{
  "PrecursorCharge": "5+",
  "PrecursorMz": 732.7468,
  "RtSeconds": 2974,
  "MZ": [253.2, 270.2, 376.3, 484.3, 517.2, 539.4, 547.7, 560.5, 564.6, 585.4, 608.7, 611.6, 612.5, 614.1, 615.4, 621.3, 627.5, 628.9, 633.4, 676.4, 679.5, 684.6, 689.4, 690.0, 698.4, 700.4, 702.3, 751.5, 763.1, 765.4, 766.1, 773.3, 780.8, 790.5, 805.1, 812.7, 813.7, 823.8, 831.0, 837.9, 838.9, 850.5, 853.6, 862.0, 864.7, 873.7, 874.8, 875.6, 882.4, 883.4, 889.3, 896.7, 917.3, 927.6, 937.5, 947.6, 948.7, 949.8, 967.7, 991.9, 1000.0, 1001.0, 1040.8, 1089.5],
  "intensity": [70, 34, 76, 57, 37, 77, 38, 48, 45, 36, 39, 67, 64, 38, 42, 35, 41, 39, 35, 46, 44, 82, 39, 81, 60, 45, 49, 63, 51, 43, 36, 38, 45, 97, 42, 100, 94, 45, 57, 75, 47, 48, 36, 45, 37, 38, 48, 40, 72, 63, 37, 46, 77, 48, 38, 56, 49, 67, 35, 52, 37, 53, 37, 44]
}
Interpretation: LRVDKNSWQEGDTYAC(pam)VVM(ox)HEALHNHYTQK, leaning, 70%
Peak assignments:
790.5	y6
539.4	y4
376.3	y3
484.3	b4
927.6	y7
676.4	y5
564.6	b9(2+)
628.9	b10(2+)
270.2	b2 or y4(2+)

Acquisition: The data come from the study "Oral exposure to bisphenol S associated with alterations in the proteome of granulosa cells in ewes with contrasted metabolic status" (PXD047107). The biological source of the sample is Ovis aries. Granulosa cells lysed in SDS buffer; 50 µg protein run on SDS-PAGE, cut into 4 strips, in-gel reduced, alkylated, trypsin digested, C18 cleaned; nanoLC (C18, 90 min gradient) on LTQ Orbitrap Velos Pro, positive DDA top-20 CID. Experimental condition: strain: Ile-de-France; material: granulosa cells from preovulatory follicles; fraction: gel band 3. Protease used: trypsin. Instrument = LTQ Orbitrap Velos. MS2 resolution: low (0.5 m/z tolerance).